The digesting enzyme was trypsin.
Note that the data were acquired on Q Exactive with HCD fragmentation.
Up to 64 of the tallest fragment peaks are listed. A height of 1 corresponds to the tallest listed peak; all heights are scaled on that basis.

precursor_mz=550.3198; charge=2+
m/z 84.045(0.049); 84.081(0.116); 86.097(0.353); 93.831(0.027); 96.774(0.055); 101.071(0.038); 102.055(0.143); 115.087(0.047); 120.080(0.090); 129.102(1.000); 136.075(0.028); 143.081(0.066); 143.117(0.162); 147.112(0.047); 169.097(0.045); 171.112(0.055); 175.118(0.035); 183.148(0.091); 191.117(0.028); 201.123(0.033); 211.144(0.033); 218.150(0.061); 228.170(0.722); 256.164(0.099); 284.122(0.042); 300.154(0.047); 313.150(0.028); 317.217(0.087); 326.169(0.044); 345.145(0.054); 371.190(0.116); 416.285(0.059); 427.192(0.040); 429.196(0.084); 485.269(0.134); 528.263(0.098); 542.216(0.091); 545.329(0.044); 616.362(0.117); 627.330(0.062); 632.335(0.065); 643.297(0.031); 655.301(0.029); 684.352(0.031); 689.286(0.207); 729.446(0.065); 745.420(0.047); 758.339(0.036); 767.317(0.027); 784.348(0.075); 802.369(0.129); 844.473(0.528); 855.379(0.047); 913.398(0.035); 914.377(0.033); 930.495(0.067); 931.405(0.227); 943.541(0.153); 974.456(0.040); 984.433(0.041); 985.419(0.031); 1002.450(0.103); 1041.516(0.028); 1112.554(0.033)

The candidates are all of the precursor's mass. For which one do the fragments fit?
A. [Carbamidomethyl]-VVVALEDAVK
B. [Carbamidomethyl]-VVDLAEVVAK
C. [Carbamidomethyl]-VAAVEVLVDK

Answer: B

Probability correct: 85%
Assignments: 84.045 = Imm-E-H2O; 84.081 = Imm-K-NH3; 86.097 = Imm-L/I; 102.055 = Imm-E; 129.102 = a1; 143.117 = int(VA-CO); 147.112 = y1; 171.112 = int(VA); 201.123 = y2-NH3; 218.150 = y2; 228.170 = a2; 256.164 = b2; 300.154 = int(DLA); 317.217 = y3; 371.190 = b3; 416.285 = y4; 429.196 = int(DLAE); 545.329 = y5; 616.362 = y6; 684.352 = b6; 729.446 = y7; 844.473 = y8; 943.541 = y9